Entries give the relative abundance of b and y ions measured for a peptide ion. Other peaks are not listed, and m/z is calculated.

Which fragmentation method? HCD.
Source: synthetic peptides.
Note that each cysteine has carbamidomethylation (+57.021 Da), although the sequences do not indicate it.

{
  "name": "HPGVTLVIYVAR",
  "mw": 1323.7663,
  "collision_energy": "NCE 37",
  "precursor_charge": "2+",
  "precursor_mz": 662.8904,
  "peaks": [[175.1190,590,"y1"],[235.1190,1000,"b2"],[246.1561,69,"y2"],[345.2245,28,"y3"],[508.2878,97,"y4"],[621.3719,222,"y5"],[704.4090,27,"b7"],[720.4403,298,"y6"],[833.5244,242,"y7"],[934.5720,537,"y8"],[1033.6405,365,"y9"],[1090.6619,720,"y10"],[1187.7147,608,"y11"]]
}

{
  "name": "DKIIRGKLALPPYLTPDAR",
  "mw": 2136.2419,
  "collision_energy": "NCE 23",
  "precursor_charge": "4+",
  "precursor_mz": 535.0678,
  "peaks": [[175.1190,10,"y1"],[229.6215,334,"y4 2+"],[244.1292,10,"b2"],[246.1561,190,"y2"],[280.1454,209,"y5 2+"],[336.6874,42,"y6 2+"],[361.1830,30,"y3"],[402.5958,292,"b11 3+"],[406.2610,10,"b7 2+"],[434.9467,510,"b12 3+"],[458.2358,1000,"y4"],[462.8031,9,"b8 2+"],[466.7455,22,"y8 2+"],[489.3012,477,"b13 3+"],[515.2719,141,"y9 2+"],[526.9958,707,"b14 3+"],[554.8637,167,"b10 2+"],[559.2834,636,"y5"],[560.6784,635,"b15 3+"],[603.3901,61,"b11 2+"],[607.3324,23,"y11 2+"],[672.3675,337,"y6"],[733.4481,764,"b13 2+"],[789.9902,414,"b14 2+"],[835.4308,86,"y7"],[840.5140,163,"b15 2+"],[932.4836,48,"y8"]]
}

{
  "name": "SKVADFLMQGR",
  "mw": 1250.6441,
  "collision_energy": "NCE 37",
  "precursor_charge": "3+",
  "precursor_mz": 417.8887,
  "peaks": [[175.1190,360,"y1"],[216.1343,185,"b2"],[232.1404,195,"y2"],[246.1234,30,"y4 2+"],[315.2027,62,"b3"],[360.1990,543,"y3"],[386.2398,91,"b4"],[491.2395,1000,"y4"],[501.2667,132,"b5"],[604.3235,123,"y5"],[648.3351,118,"b6"]]
}